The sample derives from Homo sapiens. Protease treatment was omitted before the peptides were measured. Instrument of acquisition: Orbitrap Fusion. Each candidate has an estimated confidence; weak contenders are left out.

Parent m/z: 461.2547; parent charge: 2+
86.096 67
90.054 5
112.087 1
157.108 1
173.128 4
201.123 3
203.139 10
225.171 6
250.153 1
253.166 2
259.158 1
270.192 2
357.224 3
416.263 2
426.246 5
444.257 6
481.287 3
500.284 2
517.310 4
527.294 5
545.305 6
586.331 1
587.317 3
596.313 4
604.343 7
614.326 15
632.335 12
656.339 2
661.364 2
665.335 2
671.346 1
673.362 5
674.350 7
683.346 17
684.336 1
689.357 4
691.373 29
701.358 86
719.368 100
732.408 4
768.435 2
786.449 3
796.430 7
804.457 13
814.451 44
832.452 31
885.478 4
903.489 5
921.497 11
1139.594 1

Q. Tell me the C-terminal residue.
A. A (alanine).

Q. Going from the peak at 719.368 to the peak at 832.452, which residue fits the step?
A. The distance between the peaks is 113.084, which fits the residue mass of leucine or isoleucine (L/I), 113.084.

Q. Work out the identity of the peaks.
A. b7 (719.37), b7-18 (701.36), immonium L/I (86.10), b8 (832.45), a7 (691.37), b6-18 (614.33), a8 (804.46), b6 (632.34), precursor (921.50), y2 (203.14), a6 (604.34), b5 (545.31), b4 (444.26), y1 (90.05), b5-18 (527.29), b4-18 (426.25), internal-LS-28 (173.13), a5 (517.31), b3 (357.22), internal-LS (201.12), b2-17 (253.17), b2 (270.19), a4 (416.26), immonium R-17 (112.09)

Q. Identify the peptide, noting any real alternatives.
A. {"RLSSTSSLA": "99%"}

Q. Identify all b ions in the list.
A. b2, b3, b4, b5, b6, b7 and b8.

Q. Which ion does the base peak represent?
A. The peak at m/z 719.368 belongs to b7, i.e. the first 7 residues (RLSSTSS), charge 1+.

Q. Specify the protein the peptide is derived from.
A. Protein ECT2 (ECT2, Q9H8V3), residues 877 to 885.